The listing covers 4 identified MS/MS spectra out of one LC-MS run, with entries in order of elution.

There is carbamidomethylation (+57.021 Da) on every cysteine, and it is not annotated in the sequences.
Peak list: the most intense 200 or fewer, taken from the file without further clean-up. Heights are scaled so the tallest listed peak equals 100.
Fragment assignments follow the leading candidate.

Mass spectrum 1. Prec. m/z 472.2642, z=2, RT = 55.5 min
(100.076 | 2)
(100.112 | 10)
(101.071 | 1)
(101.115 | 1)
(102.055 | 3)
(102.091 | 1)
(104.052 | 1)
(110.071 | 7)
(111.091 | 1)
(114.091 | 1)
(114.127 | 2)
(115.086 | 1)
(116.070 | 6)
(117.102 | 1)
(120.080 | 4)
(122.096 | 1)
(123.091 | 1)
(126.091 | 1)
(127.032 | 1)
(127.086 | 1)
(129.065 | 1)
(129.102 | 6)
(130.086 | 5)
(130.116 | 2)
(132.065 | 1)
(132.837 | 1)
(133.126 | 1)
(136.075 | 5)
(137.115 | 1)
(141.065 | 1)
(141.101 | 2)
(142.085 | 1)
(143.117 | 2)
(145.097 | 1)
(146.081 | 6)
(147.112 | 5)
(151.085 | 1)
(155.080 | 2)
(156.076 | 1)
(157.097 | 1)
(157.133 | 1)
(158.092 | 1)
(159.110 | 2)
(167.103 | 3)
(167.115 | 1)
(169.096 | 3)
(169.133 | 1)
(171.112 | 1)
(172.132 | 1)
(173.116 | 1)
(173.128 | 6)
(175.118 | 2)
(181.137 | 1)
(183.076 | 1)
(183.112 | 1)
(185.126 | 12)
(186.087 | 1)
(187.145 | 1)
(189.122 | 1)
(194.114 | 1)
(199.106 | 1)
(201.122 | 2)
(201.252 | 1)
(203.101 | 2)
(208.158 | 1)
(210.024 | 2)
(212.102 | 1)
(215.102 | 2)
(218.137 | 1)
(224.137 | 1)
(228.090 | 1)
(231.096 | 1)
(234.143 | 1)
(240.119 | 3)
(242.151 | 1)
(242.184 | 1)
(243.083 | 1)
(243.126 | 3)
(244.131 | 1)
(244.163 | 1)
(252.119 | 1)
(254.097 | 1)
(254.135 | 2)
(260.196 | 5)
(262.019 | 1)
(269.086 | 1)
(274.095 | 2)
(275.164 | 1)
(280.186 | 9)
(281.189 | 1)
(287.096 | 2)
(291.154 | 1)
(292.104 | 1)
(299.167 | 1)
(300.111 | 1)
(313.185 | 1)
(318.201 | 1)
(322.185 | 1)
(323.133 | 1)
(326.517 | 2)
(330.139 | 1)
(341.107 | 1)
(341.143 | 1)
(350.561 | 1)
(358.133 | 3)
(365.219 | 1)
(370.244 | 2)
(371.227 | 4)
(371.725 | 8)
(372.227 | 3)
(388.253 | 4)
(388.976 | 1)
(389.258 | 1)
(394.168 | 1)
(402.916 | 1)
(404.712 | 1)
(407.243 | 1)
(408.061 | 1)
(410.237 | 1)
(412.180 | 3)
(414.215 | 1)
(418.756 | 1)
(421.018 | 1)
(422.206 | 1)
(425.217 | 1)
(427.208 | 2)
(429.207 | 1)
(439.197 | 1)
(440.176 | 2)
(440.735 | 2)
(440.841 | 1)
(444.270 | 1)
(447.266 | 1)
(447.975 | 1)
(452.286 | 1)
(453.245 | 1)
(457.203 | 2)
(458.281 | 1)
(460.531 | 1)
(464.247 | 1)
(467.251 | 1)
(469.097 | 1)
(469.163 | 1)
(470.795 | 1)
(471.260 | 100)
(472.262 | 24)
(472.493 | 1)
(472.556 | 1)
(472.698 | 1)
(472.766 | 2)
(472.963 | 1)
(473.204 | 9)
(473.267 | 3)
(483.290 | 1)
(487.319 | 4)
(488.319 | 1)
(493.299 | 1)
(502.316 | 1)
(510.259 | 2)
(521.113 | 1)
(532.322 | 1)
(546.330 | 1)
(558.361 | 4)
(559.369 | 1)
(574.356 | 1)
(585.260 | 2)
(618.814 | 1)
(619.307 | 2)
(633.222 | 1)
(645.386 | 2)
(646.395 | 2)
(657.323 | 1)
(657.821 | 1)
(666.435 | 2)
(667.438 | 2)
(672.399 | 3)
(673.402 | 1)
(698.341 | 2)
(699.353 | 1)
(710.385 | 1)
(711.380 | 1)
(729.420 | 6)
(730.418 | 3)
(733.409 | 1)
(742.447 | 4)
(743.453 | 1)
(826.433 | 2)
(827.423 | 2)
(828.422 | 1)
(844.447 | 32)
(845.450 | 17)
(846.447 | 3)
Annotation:
mz,ion
147.112,y1
260.196,y2
388.253,y3
487.319,y4
244.163,y4 2+
558.361,y5
672.399,y6
729.420,y7
365.219,y7 2+
844.447,y8
215.102,b2
457.203,b5
129.102,y1-H2O
130.086,y1-NH3
242.184,y2-H2O
370.244,y3-H2O
371.227,y3-NH3
827.423,y8-NH3
414.215,y8-NH3 2+
440.176,b5-NH3
429.207,a5
472.262,precursor 2+
287.096,internal N[Deamidated]GN
299.167,internal AVQ
358.133,internal N[Deamidated]GNA
101.071,immonium Q
389.258,y3 isotope
488.319,y4 isotope
559.369,y5 isotope
673.402,y6 isotope
730.418,y7 isotope
828.422,y8-NH3 isotope
845.450,y8 isotope
846.447,y8 2nd isotope
Hits:
1. VN[Deamidated]GNAVQLK - near certain

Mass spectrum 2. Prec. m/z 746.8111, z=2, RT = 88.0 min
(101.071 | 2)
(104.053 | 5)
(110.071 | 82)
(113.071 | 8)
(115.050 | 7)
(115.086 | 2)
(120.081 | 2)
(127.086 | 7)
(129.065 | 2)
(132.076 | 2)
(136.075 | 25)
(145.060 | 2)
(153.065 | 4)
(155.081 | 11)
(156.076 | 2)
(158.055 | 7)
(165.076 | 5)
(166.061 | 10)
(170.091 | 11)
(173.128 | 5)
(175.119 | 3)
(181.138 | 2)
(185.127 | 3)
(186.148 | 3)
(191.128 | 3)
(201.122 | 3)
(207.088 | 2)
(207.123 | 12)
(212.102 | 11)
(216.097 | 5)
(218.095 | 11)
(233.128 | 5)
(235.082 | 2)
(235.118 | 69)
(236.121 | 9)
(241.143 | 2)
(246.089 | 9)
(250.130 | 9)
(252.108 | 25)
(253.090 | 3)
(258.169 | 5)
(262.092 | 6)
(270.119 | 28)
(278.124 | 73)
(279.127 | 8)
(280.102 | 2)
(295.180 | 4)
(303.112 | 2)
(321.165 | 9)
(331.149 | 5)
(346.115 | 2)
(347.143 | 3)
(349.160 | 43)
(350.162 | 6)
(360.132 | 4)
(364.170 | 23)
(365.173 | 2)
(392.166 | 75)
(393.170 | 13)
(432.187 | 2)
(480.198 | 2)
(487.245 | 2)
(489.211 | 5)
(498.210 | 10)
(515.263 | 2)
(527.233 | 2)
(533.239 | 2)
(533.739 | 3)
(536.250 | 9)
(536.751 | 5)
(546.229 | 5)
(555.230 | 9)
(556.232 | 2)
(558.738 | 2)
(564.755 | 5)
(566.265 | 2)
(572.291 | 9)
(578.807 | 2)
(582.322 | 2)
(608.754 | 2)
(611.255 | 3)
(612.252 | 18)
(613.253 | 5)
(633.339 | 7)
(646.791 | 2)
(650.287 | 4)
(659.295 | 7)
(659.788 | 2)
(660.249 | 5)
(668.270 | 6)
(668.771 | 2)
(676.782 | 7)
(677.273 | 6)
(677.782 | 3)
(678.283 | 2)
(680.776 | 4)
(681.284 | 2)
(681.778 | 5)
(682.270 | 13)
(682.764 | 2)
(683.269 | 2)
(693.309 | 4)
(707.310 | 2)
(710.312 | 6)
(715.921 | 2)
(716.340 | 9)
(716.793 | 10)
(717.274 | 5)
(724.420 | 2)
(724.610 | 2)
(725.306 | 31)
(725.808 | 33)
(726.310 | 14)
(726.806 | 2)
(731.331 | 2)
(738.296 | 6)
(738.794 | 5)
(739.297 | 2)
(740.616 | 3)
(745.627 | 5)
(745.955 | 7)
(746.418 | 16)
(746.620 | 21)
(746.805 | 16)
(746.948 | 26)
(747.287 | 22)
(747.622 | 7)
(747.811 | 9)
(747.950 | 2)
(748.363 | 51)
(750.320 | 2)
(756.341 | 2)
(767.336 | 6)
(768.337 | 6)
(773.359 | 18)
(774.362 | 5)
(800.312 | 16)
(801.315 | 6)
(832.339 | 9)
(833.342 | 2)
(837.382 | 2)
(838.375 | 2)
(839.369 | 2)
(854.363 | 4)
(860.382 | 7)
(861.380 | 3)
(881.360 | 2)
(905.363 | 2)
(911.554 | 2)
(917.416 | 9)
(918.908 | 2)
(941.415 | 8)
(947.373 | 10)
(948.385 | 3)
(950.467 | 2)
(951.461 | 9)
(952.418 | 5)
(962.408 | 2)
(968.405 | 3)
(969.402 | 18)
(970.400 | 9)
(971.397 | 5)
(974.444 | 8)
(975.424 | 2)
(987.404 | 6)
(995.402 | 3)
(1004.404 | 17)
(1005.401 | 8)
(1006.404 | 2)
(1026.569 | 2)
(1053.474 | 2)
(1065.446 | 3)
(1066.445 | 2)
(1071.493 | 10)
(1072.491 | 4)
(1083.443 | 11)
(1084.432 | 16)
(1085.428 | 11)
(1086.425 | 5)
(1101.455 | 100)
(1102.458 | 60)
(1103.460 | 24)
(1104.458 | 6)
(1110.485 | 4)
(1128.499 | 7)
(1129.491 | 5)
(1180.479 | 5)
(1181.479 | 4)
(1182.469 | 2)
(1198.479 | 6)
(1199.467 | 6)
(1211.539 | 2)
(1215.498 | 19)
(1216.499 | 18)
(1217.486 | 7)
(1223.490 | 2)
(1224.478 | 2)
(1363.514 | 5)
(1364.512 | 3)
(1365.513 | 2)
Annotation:
mz,ion
270.119,y2
498.210,y4
555.230,y5
612.252,y6
800.312,y8
947.373,y9
1004.404,y10
1101.455,y11
1215.498,y12
676.782,y13 2+
278.124,b2
392.166,b3
693.309,b6
750.320,b7
881.360,b8
995.402,b10
1223.490,b12
680.776,b13 2+
115.050,y1-H2O
252.108,y2-H2O
253.090,y2-NH3
480.198,y4-H2O
1084.432,y11-NH3
1198.479,y12-NH3
668.270,y13-NH3 2+
432.187,b8-H2O 2+
113.071,a1
250.130,a2
364.170,a3
738.296,precursor-NH3 2+
746.805,precursor 2+
127.086,internal PG-CO
155.081,internal PG
212.102,internal NP
246.089,internal GMG
303.112,internal GMGG
349.160,internal HNP
104.053,immonium M
110.071,immonium H
120.081,immonium F
279.127,b2 isotope
350.162,internal HNP isotope
365.173,a3 isotope
393.170,b3 isotope
556.232,y5 isotope
613.253,y6 isotope
668.771,y13-NH3 2+ isotope
681.284,b13 2+ isotope
738.794,precursor-NH3 2+ isotope
739.297,precursor-NH3 2+ 2nd isotope
801.315,y8 isotope
1005.401,y10 isotope
1006.404,y10 2nd isotope
1085.428,y11-NH3 isotope
1086.425,y11-NH3 2nd isotope
1102.458,y11 isotope
1103.460,y11 2nd isotope
1104.458,y11 3rd isotope
1216.499,y12 isotope
Hits:
1. [Carbamyl]-PHNPGFGMGGPMHN - near certain

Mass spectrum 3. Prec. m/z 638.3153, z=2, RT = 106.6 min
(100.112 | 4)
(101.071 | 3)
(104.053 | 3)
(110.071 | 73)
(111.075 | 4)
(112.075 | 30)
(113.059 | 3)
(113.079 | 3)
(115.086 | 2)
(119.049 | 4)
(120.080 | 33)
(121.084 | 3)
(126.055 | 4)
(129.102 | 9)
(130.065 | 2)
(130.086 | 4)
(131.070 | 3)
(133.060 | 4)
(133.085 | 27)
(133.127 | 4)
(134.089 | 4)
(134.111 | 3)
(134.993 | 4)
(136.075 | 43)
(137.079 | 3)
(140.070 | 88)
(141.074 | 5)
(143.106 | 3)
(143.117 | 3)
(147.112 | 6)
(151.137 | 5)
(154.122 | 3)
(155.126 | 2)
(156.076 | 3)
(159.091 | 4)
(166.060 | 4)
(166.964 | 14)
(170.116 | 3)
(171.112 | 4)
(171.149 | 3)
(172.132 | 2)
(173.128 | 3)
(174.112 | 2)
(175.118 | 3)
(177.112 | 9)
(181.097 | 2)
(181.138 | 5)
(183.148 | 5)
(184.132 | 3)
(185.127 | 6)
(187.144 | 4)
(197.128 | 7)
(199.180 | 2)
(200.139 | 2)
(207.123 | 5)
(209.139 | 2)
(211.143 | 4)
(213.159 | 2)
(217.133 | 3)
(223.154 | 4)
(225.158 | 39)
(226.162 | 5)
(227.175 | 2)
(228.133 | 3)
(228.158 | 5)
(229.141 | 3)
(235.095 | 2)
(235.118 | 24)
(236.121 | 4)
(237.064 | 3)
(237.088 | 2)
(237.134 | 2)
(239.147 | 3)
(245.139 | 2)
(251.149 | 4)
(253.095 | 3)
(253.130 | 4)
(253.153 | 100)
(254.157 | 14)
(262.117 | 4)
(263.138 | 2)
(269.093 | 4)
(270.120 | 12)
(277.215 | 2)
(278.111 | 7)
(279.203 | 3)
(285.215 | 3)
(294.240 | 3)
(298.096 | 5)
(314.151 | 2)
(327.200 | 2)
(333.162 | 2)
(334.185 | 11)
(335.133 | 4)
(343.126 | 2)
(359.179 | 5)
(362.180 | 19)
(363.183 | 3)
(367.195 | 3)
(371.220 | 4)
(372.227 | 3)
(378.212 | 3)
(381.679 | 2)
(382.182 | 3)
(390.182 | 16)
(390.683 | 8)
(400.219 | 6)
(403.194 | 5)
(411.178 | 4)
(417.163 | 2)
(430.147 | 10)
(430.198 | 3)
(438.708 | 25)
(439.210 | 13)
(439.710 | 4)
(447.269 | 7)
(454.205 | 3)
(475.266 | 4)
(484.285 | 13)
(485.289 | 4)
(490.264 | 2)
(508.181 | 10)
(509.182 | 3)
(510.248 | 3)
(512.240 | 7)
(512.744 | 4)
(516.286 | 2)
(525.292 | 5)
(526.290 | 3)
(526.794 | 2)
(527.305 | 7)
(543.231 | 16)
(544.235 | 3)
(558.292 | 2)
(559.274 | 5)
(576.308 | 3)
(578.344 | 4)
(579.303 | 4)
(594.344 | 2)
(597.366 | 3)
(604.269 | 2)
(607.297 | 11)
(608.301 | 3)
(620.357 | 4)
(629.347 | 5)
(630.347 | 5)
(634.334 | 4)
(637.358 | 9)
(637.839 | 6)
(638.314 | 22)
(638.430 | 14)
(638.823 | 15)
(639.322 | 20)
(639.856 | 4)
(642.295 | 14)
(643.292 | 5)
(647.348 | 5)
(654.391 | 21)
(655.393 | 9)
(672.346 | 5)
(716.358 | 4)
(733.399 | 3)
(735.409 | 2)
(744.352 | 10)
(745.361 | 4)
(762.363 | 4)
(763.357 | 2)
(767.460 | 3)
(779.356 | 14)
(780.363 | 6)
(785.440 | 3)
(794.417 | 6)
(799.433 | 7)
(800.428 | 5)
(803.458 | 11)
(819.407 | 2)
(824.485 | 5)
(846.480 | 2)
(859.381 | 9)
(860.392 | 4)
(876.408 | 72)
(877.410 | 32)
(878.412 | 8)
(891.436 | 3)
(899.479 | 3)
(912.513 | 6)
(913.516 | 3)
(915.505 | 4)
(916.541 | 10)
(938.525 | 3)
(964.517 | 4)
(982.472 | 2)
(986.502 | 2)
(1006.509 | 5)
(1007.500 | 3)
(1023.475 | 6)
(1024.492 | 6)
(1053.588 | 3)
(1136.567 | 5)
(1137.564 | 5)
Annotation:
mz,ion
133.060,y1
270.120,y2
430.147,y3
543.231,y4
642.295,y5
779.356,y6
390.182,y6 2+
876.408,y7
438.708,y7 2+
1023.475,y8
512.240,y8 2+
1136.567,y9
140.070,b1
253.153,b2
400.219,b3
634.334,b5
733.399,b6
846.480,b7
1006.509,b8
253.095,y2-NH3
859.381,y7-NH3
430.198,y7-NH3 2+
112.075,a1
225.158,a2
638.314,precursor 2+
207.123,internal PH-CO
209.139,internal HV-CO
213.159,internal VL
235.118,internal PH
237.134,internal HV
298.096,internal CH
334.185,internal PHV
382.182,internal FPH
411.178,internal LCH
447.269,internal PHVL
510.248,internal HVLC
607.297,internal PHVLC
744.352,internal PHVLCH
110.071,immonium H
120.080,immonium F
111.075,immonium H isotope
113.079,a1 isotope
121.084,immonium F isotope
141.074,b1 isotope
226.162,a2 isotope
236.121,internal PH isotope
254.157,b2 isotope
390.683,y6 2+ isotope
439.210,y7 2+ isotope
439.710,y7 2+ 2nd isotope
512.744,y8 2+ isotope
544.235,y4 isotope
608.301,internal PHVLC isotope
745.361,internal PHVLCH isotope
780.363,y6 isotope
860.392,y7-NH3 isotope
877.410,y7 isotope
878.412,y7 2nd isotope
1137.564,y9 isotope
Hits:
1. [Acetyl]-PLFPHVLCHN - near certain

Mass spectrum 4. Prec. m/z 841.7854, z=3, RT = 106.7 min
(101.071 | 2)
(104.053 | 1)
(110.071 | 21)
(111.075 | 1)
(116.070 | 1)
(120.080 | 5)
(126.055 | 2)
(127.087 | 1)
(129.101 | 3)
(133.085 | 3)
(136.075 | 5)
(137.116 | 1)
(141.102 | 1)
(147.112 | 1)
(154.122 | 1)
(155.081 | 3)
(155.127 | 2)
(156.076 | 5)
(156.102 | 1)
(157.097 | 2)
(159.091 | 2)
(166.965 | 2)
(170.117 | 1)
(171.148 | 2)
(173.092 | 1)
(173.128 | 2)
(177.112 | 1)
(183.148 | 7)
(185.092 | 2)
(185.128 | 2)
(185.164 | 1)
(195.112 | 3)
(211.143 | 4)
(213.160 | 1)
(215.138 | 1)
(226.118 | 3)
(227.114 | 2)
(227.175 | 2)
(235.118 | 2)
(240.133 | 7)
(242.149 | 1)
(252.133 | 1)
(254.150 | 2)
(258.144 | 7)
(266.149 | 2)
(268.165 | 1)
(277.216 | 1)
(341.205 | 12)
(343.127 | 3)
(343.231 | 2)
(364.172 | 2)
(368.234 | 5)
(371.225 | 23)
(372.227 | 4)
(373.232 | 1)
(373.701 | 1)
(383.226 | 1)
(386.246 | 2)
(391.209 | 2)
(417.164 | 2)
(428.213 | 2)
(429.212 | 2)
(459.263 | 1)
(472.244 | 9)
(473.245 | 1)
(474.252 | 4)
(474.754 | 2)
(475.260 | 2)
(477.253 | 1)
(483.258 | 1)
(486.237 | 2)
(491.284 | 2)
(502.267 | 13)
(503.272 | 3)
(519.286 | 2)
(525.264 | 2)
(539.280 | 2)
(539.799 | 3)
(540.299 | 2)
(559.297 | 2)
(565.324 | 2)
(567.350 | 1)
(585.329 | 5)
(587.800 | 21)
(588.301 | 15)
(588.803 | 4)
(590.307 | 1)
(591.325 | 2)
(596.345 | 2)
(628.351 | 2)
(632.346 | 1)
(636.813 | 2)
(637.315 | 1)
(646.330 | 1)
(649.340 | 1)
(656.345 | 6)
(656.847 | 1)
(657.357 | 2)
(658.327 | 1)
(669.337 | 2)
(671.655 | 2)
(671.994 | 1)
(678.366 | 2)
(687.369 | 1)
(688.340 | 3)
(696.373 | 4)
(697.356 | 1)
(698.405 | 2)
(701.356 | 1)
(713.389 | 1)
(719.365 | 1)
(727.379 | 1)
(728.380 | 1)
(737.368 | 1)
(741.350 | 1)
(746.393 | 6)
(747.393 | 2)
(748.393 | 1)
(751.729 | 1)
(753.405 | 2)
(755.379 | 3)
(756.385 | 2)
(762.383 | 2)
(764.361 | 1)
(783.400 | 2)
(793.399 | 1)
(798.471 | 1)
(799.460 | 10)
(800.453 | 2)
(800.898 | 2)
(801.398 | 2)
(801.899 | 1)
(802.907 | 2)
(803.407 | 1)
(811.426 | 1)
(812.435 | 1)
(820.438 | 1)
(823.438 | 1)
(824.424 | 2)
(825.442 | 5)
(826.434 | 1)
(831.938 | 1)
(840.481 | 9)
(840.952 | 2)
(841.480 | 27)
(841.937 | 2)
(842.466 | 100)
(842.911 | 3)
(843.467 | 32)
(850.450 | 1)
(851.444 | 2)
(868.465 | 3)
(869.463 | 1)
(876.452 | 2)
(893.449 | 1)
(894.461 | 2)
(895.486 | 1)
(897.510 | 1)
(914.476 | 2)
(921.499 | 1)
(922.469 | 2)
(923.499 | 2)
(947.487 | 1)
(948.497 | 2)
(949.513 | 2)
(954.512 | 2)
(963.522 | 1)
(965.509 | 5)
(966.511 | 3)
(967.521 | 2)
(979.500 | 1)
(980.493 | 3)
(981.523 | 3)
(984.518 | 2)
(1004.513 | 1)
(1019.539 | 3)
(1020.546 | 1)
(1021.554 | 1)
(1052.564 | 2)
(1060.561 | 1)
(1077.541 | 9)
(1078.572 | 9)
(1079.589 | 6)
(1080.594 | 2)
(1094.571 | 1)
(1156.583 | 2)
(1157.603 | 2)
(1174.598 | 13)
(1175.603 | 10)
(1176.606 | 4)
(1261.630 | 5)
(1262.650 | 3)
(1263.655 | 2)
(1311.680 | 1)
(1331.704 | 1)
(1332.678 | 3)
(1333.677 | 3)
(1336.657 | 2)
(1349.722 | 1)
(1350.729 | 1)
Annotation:
mz,ion
156.076,y1
227.114,y2
364.172,y3
477.253,y4
649.340,y6
746.393,y7
373.701,y7 2+
893.449,y8
980.493,y9
1077.541,y10
539.280,y10 2+
1174.598,y11
587.800,y11 2+
1261.630,y12
1332.678,y13
914.476,y18 2+
211.143,b2
696.373,b7
894.461,b9
965.509,b10
728.380,y7-H2O
1156.583,y11-H2O
678.366,b7-H2O
876.452,b9-H2O
947.487,b10-H2O
183.148,a2
240.133,internal LGS-H2O
258.144,internal LGS
268.165,internal PLG
383.226,internal PTAL
429.212,internal PPSF
486.237,internal PLGSM
567.350,internal PTALLA
591.325,internal PATLHA
104.053,immonium M
110.071,immonium H
120.080,immonium F
111.075,immonium H isotope
588.301,y11 2+ isotope
588.803,y11 2+ 2nd isotope
747.393,y7 isotope
748.393,y7 2nd isotope
966.511,b10 isotope
967.521,b10 2nd isotope
1175.603,y11 isotope
1176.606,y11 2nd isotope
1333.677,y13 isotope
Hits:
1. PLPLGSMPTALLASPPSFPATLHAH - near certain

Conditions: The sample was prepared from Homo sapiens. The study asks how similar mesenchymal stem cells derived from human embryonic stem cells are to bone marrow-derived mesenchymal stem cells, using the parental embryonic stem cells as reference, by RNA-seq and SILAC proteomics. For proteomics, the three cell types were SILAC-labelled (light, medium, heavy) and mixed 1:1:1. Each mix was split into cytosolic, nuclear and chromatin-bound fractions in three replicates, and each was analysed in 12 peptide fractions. Recorded for this sample: material: cultured cells; method: SILAC triplex (light, medium, heavy), Q Exactive HCD DDA; mixed cell types: embryonic stem cells, embryonic stem cell-derived MSC, bone marrow-derived MSC; extract: chromatin-bound protein fraction; fraction: 10. Fragmentation by HCD.